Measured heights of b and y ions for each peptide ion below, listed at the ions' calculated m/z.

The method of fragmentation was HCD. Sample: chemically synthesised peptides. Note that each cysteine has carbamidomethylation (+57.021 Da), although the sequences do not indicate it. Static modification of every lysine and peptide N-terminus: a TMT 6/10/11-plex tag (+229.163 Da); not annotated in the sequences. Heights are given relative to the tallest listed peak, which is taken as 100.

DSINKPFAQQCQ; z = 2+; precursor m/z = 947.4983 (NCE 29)
147.076 21 y1+
307.107 48 y2+
345.197 91 b1+
432.229 26 b2+
435.166 17 y3+
545.313 26 b3+
557.337 5 b6++
563.224 8 y4+
630.871 51 b7++
634.261 5 y5+
659.356 26 b4+
666.390 64 b8++
730.419 95 b9++
781.330 2 y6+
794.448 100 b10++
874.464 72 b11++
878.383 52 y7+
1016.614 66 b5+
1113.667 3 b6+
1235.640 11 y8+
1260.735 12 b7+
1331.772 14 b8+
1349.683 10 y9+
1459.831 13 b9+
1462.767 4 y10+
1549.799 15 y11+
1587.890 5 b10+

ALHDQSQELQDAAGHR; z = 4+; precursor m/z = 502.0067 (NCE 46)
156.593 8 y2++
175.119 70 y1+
185.103 7 y3++
220.622 6 y4++
256.140 2 y5++
276.179 45 b3++
301.207 42 b1+
312.178 11 y2+
333.692 99 b4++
369.199 43 y3+
397.722 100 b5++
414.291 93 b2+
440.236 55 y4+
441.238 74 b6++
505.267 30 b7++
511.274 53 y5+
551.350 43 b3+
569.788 23 b8++
626.300 38 y6+
666.377 76 b4+
754.359 11 y7+
794.436 16 b5+
867.443 1 y8+
881.468 8 b6+
1009.526 2 b7+
1138.569 1 b8+

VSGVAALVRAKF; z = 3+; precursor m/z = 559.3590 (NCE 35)
166.086 5 y1+
329.239 39 b1+
375.745 4 y4++
416.271 10 b2+
425.279 7 y5++
473.292 15 b3+
481.821 8 y6++
517.340 6 y7++
523.344 28 y2+
541.848 31 b9++
552.858 4 y8++
572.361 35 b4+
594.381 62 y3+
602.392 7 y9++
630.903 19 y10++
643.398 49 b5+
674.419 100 y11++
714.435 84 b6+
750.482 4 y4+
827.519 33 b7+
849.551 3 y5+
926.587 4 b8+
1104.709 7 y8+

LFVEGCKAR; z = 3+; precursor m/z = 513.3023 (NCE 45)
175.119 59 y1+
246.156 9 y2+
302.211 3 y3++
343.254 84 b1+
410.737 23 y5++
475.258 3 y6++
490.323 100 b2+
524.792 7 y7++
589.391 35 b3+
598.326 16 y8++
603.414 4 y3+
646.875 4 b7++
682.394 6 b8++
718.434 18 b4+
763.445 2 y4+
775.455 11 b5+
820.466 16 y5+
935.486 5 b6+
949.509 20 y6+
1048.577 13 y7+
1195.646 12 y8+

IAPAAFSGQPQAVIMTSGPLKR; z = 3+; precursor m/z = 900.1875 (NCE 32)
175.119 12 y1+
343.254 50 b1+
414.291 75 b2+
582.381 12 b4+
653.418 38 b5+
800.487 25 b6+
813.982 100 y13++
886.567 12 y6+
887.519 12 b7+
944.540 12 b8+
950.038 12 y16++
987.615 25 y7+
1023.572 12 y17++
1072.599 100 b9+
1118.655 38 y8+
1143.135 75 y20++
1178.654 38 y21++
1231.739 38 y9+
1330.808 12 y10+
1401.845 12 y11+
1626.956 25 y13+